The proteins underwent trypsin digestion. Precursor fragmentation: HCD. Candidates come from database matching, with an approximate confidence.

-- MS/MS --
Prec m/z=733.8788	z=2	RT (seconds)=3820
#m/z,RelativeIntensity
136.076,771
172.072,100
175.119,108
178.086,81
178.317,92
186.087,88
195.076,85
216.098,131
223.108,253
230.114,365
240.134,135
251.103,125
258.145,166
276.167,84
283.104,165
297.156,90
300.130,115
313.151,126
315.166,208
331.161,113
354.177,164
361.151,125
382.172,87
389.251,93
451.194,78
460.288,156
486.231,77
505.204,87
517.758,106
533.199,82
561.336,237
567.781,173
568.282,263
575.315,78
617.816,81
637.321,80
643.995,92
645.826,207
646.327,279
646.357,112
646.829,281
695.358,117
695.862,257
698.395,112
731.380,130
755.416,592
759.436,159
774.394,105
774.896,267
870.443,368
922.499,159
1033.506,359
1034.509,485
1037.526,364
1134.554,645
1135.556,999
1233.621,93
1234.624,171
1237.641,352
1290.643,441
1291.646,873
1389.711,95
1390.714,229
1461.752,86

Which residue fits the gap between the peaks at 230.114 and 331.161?
A difference of 101.047 is observed; it matches threonine (T), residue mass 101.048.

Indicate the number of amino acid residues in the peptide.
Its length is 13 residues.

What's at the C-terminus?
It is lysine (K).

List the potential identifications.
TQTVDYIANNLSK
Est. probability: 99%
Other possibilities: n/a

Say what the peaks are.
* 136.076 = Y immonium
* 230.114 = b2
* 300.130 = internal ANN
* 313.151 = b3-H2O
* 315.166 = y6-NH3^2+
* 331.161 = b3
* 575.315 = y5
* 646.357 = y6
* 759.436 = y7
* 922.499 = y8
* 1037.526 = y9
* 1233.621 = b11
* 1237.641 = y11
Likely interfering peptide: YSQGNVSAVGVTYDGHTALTR, 3+, precursor 732.70. Ions: y1 175.119, b2 251.103, y2 276.167, y3 389.251, y4 460.288, y5 561.336, y6 698.395, y7 755.416, y8 870.443, y9 1033.506, y10 1134.554, y12 1290.643, y13 1389.711